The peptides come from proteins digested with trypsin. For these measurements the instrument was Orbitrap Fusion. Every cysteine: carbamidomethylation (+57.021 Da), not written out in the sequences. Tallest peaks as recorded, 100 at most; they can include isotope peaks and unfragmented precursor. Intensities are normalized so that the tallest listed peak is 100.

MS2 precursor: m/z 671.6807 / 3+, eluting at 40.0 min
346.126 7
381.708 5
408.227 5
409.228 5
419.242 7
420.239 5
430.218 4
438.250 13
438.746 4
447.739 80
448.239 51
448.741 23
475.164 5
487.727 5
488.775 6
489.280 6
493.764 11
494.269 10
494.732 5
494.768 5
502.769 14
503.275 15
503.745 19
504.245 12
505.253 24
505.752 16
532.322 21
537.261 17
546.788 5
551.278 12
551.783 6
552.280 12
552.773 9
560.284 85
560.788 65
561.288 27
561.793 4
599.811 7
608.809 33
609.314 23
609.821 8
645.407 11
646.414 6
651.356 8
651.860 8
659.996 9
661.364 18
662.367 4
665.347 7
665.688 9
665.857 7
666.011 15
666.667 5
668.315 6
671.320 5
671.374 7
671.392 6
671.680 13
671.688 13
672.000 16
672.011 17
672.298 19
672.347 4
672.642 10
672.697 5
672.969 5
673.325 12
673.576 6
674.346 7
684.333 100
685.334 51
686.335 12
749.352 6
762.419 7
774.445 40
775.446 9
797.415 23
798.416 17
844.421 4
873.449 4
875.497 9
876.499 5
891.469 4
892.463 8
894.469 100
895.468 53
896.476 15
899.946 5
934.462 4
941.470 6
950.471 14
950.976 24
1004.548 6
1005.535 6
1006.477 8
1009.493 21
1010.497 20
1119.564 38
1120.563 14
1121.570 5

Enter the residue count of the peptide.
Residue count: 17.

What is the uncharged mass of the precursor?
A neutral mass of 2012.020 Da follows from (m/z − 1.00728) × 3.

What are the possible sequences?
1) IPAHLLETEDPIFEFNK - 0.99

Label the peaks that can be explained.
ion	m/z
y_7	894.469
y_5	684.333
b_10²⁺	560.284
y_7²⁺	447.739
b_10²⁺ iso1	560.788
y_7 iso1	895.468
y_5 iso1	685.334
y_7²⁺ iso1	448.239
b_7	774.445
b_10	1119.564
b_11²⁺	608.809
b_10²⁺ iso2	561.288
y_16²⁺ iso1	950.976
y_8²⁺	505.253
y_7²⁺ iso2	448.741
b_11²⁺ iso1	609.314
y_6	797.415
y_8	1009.493
b_5	532.322
y_8 iso1	1010.497
int PAHLLE	661.364
y_6 iso1	798.416
precursor³⁺ iso1	672.011
y_4	537.261
y_8²⁺ iso1	505.752
precursor-NH3³⁺	666.011
y_7 iso2	896.476
b_9²⁺ iso1	503.275
b_10 iso1	1120.563
y_16²⁺	950.471
b_9²⁺	502.769
precursor³⁺	671.680
b_8²⁺	438.250
y_5 iso2	686.335
b_10-H2O²⁺	551.278
b_9-H2O²⁺	493.764
b_6	645.407
b_9-H2O²⁺ iso1	494.269
b_7 iso1	775.446
b_8	875.497
b_11²⁺ iso2	609.821
b_12²⁺	665.347
b_11-H2O²⁺	599.811
int TED	346.126
b_4	419.242
b_6 iso1	646.414
b_10-H2O²⁺ iso1	551.783
b_9	1004.548
y_16-H2O²⁺	941.470
b_10 iso2	1121.570
y_3	408.227
int ETED	475.164
b_8 iso1	876.499
b_9-H2O²⁺ iso2	494.768
b_10²⁺ iso3	561.793
int PAHLLE iso1	662.367
precursor³⁺ iso2	672.347

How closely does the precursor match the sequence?
Theoretical m/z 671.6824; mass error -2.6 ppm.